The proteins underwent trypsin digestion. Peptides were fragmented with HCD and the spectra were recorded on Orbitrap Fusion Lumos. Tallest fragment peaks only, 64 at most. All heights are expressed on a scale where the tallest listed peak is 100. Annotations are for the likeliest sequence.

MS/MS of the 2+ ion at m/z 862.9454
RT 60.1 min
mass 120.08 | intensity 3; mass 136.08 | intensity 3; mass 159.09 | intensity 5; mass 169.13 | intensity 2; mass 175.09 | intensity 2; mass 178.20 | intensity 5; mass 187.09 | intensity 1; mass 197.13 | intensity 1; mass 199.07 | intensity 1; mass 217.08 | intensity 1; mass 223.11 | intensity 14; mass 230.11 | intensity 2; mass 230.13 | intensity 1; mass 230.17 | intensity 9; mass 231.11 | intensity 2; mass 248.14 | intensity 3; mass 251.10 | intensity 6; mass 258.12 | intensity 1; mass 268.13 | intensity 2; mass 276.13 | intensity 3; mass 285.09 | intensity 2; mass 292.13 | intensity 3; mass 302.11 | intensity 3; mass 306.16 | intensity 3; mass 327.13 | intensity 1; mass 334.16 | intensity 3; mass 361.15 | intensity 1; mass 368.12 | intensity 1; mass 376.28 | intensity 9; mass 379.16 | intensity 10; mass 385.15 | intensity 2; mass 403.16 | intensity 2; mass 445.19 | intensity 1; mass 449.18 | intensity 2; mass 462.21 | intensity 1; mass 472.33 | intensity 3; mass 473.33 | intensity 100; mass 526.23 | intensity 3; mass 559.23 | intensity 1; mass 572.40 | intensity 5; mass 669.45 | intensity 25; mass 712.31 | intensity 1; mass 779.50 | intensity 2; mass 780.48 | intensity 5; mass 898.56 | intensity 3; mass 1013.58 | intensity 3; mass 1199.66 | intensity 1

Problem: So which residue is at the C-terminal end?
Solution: K, that is, lysine.

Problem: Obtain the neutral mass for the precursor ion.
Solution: Multiplying (m/z − 1.00728) by 2 gives a neutral mass of 1723.876 Da.

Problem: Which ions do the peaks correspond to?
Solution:
376.28 y1 +K[+229.1629]
473.33 y2 +P
572.40 y3 +V
669.45 y4 +P
898.56 y6 +TQ
1013.58 y7 +D
1199.66 y8 +W
251.10 b2 +SY
379.16 b3 +Q
526.23 b4 +F
712.31 b5 +W
780.48 y5-NH3
361.15 b3-H2O
223.11 a2
169.13 internal PV-CO
197.13 internal PV
199.07 internal DT-H2O
217.08 internal DT
230.11 internal TQ
248.14 internal QF-CO
276.13 internal QF
292.13 internal YQ
302.11 internal WD
306.16 internal FW-CO
334.16 internal FW
385.15 internal WDT-H2O
403.16 internal WDT
449.18 internal FWD
462.21 internal QFW
120.08 imm F
136.08 imm Y
159.09 imm W
230.17 intact tag

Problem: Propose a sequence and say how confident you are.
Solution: SYQFWDTQPVPK[+229.1629]
Estimated probability: 99%